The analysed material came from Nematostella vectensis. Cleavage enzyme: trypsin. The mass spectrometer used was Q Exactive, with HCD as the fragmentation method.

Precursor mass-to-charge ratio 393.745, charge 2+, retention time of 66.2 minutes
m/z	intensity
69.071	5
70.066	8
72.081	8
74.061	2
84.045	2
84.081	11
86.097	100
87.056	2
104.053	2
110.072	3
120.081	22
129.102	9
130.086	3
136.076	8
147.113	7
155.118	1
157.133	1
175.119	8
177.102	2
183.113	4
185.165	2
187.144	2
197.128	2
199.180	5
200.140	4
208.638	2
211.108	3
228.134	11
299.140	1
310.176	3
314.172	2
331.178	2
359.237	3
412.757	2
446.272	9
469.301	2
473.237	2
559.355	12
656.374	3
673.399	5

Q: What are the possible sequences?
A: INLSALR
ID confidence: 98%
Also possible: none in contention

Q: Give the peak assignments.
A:
ion	m/z
y1	175.119
y3	359.237
y4	446.272
y5	559.355
y6	673.399
b2	228.134
y6-NH3	656.374
b2-NH3	211.108
a2	200.140
immonium L/I	86.097
immonium N	87.056

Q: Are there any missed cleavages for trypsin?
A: There are none.